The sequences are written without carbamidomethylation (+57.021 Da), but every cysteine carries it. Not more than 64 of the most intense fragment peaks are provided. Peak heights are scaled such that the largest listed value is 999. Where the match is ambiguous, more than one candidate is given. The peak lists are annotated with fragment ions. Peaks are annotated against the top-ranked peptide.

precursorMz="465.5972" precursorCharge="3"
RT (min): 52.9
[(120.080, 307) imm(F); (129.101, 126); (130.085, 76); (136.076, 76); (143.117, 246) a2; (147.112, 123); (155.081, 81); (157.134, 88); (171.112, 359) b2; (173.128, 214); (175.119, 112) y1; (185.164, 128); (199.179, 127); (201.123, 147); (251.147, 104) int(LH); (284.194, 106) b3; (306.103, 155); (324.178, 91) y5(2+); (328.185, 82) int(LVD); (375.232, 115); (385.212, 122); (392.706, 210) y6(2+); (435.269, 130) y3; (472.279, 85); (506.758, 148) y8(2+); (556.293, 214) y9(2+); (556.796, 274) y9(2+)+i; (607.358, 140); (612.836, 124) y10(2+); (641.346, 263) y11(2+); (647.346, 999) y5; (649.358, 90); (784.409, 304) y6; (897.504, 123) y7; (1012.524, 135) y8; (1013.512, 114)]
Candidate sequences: {"LGLVDLHPDIFR": "high, 99%"}
Molecular formula: C65H103N17O17
Bonds covered: 9 of 11
Source protein: Large ribosomal subunit protein uL4m (mrpl-4, O17005)
Species: Caenorhabditis elegans
Observed mass: 1393.770 Da
Residues whose order the peaks leave open: P8-D9, I10-F11

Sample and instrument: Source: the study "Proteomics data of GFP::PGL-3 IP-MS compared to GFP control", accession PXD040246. Sample species: Caenorhabditis elegans. Sample details: material: embryos; treatment: heat stress (26 °C); extract: GFP-Trap immunoprecipitation. The protease here was trypsin. MS/MS on Orbitrap Exploris 480, fragmentation by HCD.